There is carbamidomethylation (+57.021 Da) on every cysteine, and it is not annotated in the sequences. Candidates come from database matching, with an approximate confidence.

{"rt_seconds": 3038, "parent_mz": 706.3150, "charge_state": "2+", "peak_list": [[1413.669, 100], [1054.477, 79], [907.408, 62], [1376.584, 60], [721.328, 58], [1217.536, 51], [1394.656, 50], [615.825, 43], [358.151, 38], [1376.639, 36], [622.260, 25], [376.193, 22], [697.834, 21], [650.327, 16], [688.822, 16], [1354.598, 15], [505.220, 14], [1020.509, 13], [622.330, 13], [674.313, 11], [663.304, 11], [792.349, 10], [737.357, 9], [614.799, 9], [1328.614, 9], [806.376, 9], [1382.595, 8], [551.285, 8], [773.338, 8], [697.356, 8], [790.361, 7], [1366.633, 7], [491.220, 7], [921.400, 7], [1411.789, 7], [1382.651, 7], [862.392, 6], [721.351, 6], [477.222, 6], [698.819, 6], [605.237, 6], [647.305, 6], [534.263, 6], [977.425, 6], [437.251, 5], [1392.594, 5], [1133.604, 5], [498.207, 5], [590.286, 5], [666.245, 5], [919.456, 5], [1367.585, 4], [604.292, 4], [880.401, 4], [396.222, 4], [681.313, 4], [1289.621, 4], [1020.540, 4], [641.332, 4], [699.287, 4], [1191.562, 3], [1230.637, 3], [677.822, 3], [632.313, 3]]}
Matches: {"GHYFWVMDSNR": 0.99}
Modified residues: none
Calculated mass: 1410.6139 Da
Precursor error: +1.1 ppm
Backbone bonds with an ion: 8 of 10
Explained peaks: 358.151 (b3+); 376.193 (y3+); 477.222 (a4+); 491.220 (y4+); 505.220 (b4+); 605.237 (y5-NH3+); 622.260 (y5+); 721.328 (y6+); 790.361 (b6+); 907.408 (y7+); 921.400 (b7+); 1054.477 (y8+); 1217.536 (y9+); 1354.598 (y10+)

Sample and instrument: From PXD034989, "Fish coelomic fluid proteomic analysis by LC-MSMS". Digestion: trypsin. Spectrometer: timsTOF Pro.